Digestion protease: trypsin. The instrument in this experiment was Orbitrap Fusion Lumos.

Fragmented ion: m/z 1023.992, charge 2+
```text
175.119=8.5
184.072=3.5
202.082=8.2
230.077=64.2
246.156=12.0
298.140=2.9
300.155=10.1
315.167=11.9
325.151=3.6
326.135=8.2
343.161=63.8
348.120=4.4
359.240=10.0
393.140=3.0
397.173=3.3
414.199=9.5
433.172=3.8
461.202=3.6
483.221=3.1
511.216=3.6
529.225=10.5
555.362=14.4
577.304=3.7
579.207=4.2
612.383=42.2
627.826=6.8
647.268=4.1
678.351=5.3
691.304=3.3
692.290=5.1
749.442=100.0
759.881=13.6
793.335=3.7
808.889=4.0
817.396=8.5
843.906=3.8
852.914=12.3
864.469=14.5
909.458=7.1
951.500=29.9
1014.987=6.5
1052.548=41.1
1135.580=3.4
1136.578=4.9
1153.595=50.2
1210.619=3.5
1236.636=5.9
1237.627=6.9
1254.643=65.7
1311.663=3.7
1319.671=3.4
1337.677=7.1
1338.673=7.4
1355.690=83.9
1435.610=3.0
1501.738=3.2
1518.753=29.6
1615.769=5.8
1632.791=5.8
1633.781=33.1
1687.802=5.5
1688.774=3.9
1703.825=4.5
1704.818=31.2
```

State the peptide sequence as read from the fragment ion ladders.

The precursor sits at m/z 1023.992 with charge 2+, so the neutral mass is 2045.969 Da.

y series | from C-terminus | start H2O + H+ (19.018):
y1 175.119: +156.101 = R
y2 246.156: +71.037 = A
y3 359.240: +113.084 = L/I
y5 555.362: +196.122 = possibly P + V (order not shown)
y6 612.383: +57.021 = G
y7 749.442: +137.059 = H
y8 864.469: +115.027 = D
y9 951.500: +87.031 = S
y10 1052.548: +101.048 = T
y11 1153.595: +101.047 = T
y12 1254.643: +101.048 = T
y13 1355.690: +101.047 = T
y14 1518.753: +163.063 = Y
y15 1633.781: +115.028 = possibly D
y16 1704.818: +71.037 = A
Mass difference, last y ion to MH+: 342.16 = a gap of unknown composition

Reading from the N-terminal end, the b series starts at a proton (1.007):
b2 230.077: +229.070 = possibly D + N (order not shown)
b3 343.161: +113.084 = L/I
b4 414.199: +71.038 = A
b5 529.225: +115.026 = possibly D
b6 692.290: +163.065 = Y
b7 793.335: +101.045 = T
b? 1435.610: +642.275 = a gap of unknown composition

Sequence with mass gaps: {229.070}LA{115.026}YTTTTSDHG{196.122}LAR. L = Leu or Ile.

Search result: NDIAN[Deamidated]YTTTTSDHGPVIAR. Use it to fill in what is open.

- ND: calculated 229.070, observed 229.070
- N[Deamidated]: calculated 115.027, observed 115.026
- PV: calculated 196.121, observed 196.122
The peptide's calculated mass is 2045.965 Da.

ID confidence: 99%
Identified fragments: [(175.12, "y1"), (246.16, "y2"), (359.24, "y3"), (555.36, "y5"), (612.38, "y6"), (749.44, "y7"), (864.47, "y8"), (951.50, "y9"), (1052.55, "y10"), (1153.60, "y11"), (577.30, "y11(2+)"), (1254.64, "y12"), (627.83, "y12(2+)"), (1355.69, "y13"), (678.35, "y13(2+)"), (1518.75, "y14"), (759.88, "y14(2+)"), (1633.78, "y15"), (817.40, "y15(2+)"), (1704.82, "y16"), (852.91, "y16(2+)"), (909.46, "y17(2+)"), (230.08, "b2"), (343.16, "b3"), (414.20, "b4"), (529.23, "b5"), (692.29, "b6"), (793.34, "b7"), (1435.61, "b13"), (1135.58, "y11-H2O"), (1136.58, "y11-NH3"), (1236.64, "y12-H2O"), (1237.63, "y12-NH3"), (1337.68, "y13-H2O"), (1338.67, "y13-NH3"), (1501.74, "y14-NH3"), (1615.77, "y15-H2O"), (1687.80, "y16-NH3"), (843.91, "y16-H2O(2+)"), (325.15, "b3-H2O"), (326.14, "b3-NH3"), (397.17, "b4-NH3"), (511.22, "b5-H2O"), (202.08, "a2"), (315.17, "a3"), (1014.99, "precursor-H2O(2+)"), (300.16, "internal DIA")]